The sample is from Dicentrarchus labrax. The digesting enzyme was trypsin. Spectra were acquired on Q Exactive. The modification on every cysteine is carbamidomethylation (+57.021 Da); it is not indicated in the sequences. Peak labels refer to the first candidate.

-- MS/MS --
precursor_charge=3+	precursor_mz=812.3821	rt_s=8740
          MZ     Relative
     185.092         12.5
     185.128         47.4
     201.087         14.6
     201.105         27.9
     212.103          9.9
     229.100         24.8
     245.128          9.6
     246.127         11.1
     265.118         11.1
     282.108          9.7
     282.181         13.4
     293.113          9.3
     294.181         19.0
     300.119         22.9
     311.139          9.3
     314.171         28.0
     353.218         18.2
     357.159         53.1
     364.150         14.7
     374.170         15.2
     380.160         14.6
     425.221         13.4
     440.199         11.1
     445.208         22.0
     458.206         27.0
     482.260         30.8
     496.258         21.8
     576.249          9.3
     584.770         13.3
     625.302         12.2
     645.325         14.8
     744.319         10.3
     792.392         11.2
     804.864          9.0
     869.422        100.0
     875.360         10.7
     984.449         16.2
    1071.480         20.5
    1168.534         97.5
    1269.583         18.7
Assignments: {"y2 +FK": 294.181, "y3 +M": 425.221, "y4 +A": 496.258, "y5 +E": 625.302, "y7 +PF": 869.422, "y8 +D": 984.449, "y9 +S": 1071.480, "y10 +P": 1168.534, "y10(2+)": 584.770, "y11 +T": 1269.583, "b2 +LA": 185.128, "b3 +E": 314.171, "y14-NH3(2+)": 804.864, "b7-H2O": 792.392, "internal PS": 185.092, "internal AE": 201.087, "internal PM-CO": 201.105, "internal PM": 229.100, "internal PF": 245.128, "internal EY-CO": 265.118, "internal PSD-H2O": 282.108, "internal EY": 293.113, "internal PSD": 300.119, "internal YF": 311.139, "internal PMQ": 357.159, "internal AEY": 364.150, "internal PFE": 374.170, "internal PFEA": 445.208, "internal PMQT": 458.206, "internal PFEAM": 576.249}
Call: LAEYFSVPMQTPSDPFEAMFK, probability 0.99
Elemental formula: C113H163N23O33S2
Monoisotopic mass: 2434.1225 Da
Precursor error: +0.8 ppm
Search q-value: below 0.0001
Protein: Glutathione S-transferase kappa (LOC127366841, A0A8C4DIA0)
Protein's organism: Dicentrarchus labrax
Observed mass: 2434.124 Da